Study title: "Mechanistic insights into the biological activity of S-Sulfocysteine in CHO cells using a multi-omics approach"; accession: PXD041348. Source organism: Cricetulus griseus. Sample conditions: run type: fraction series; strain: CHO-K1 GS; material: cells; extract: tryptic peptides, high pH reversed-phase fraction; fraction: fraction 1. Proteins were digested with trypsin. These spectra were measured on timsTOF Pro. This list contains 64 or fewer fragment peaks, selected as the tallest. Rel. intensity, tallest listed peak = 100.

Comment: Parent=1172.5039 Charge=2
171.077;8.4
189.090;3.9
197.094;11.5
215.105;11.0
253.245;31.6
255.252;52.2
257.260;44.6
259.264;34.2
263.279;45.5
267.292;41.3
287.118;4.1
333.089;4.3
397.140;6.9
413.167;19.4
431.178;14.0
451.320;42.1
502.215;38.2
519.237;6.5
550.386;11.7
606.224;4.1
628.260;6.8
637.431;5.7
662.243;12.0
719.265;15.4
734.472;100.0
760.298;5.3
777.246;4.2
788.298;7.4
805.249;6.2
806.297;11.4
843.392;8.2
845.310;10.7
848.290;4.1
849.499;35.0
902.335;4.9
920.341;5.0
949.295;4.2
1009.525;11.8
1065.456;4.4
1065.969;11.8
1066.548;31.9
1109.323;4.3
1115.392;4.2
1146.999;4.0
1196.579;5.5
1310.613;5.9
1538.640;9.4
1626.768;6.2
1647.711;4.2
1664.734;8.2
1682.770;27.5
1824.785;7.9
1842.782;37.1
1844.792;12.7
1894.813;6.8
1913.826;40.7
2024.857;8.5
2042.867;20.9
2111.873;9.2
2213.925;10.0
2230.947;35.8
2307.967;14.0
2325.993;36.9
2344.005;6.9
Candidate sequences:
1. [Acetyl]-ATSEAC[Carbamidomethyl]GSGGNDEGC[Carbamidomethyl]DPSVK[TMTpro] - firm
PTMs: acetylation on the N-terminus, carbamidomethylation on C6, carbamidomethylation on C15 and a TMTpro tag on K20
Molecular formula: C85[13C]7H147N25[15N]2O40S2
Calculated mass: 2342.9916 Da
Bonds covered: 16 of 19
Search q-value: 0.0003
From protein: Cytochrome b5 type B (LOC113836502, A0A8C2LQD7)
Location: 2-21
Taxon: Cricetulus griseus
Order taken from the database: D12-E13, P17-S18
Ions assigned:
y1 451.32
y2 550.39
y4 734.47
y5 849.50
y6 1009.53
y7 1066.55
y9 1310.61
y14 1682.77
y15 1842.78
y16 1913.83
y17 2042.87
y18++ 1065.46
y19 2230.95
b2 215.11
b4 431.18
b5 502.22
b6 662.24
b7 719.27
b8 806.30
b10 920.34
y14-H2O 1664.73
y15-H2O 1824.79
y17-H2O 2024.86
y18-H2O 2111.87
y19-NH3 2213.93
b2-H2O 197.09
b4-H2O 413.17
b8-H2O 788.30
b9-H2O 845.31
b10-H2O 902.34
precursor 2344.01